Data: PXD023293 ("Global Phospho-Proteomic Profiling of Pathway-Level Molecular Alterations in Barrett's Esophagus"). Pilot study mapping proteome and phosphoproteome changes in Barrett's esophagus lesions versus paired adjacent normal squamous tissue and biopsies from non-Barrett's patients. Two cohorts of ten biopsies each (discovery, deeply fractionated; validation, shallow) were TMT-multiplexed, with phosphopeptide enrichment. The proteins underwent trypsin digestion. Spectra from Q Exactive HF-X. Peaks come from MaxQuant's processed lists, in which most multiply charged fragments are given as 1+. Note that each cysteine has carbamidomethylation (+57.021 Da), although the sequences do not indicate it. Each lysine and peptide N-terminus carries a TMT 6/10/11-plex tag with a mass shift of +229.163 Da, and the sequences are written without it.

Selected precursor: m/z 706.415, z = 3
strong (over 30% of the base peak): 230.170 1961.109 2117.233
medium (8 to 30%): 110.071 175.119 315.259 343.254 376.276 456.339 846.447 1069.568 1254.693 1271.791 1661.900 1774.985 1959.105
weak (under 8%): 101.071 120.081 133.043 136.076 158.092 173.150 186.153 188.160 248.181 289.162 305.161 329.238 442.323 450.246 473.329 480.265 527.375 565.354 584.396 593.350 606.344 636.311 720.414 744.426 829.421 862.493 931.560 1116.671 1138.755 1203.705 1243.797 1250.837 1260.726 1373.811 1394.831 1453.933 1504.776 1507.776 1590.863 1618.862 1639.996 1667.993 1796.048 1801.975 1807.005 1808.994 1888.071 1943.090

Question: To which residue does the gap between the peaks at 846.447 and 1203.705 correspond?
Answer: Peak-to-peak difference 357.258; matches lysine (K) with a TMT 6/10/11-plex tag, residue mass 357.258.

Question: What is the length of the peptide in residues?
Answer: 15 residues long.

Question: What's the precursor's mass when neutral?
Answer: 2116.223 Da [(m/z − 1.00728) × 3].

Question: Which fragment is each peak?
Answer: {"175.119": "y1 +R", "450.246": "y3 +QF", "636.311": "y5 +GE", "846.447": "y7 +PL", "1203.705": "y8 +K", "1260.726": "y9 +G", "1373.811": "y10 +I", "1590.863": "y12 +GC", "1661.900": "y13 +A", "1774.985": "y14 +I", "343.254": "b1 +L", "456.339": "b2 +I", "527.375": "b3 +A", "584.396": "b4 +G", "744.426": "b5 +C", "1271.791": "b8 +IGK", "1667.993": "b12", "1796.048": "b13 +Q", "158.092": "y1-NH3", "305.161": "y2-NH3", "829.421": "y7-NH3", "593.350": "y8-H2O^2+", "315.259": "a1", "1243.797": "a8", "1639.996": "a12", "2117.233": "precursor", "101.071": "immonium Q", "120.081": "immonium F", "133.043": "immonium C(cam)", "230.170": "intact tag"}

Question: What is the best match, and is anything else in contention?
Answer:
1. LIAGCIGKPLGEQFR - 99%

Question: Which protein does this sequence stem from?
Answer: Exportin-5 (XPO5, Q9HAV4), residues 1153 to 1167.

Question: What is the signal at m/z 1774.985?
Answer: What appears at m/z 1774.985 is y14, namely the last 14 residues (IAGCIGKPLGEQFR), charge 1+.

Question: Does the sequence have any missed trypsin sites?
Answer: The peptide contains none.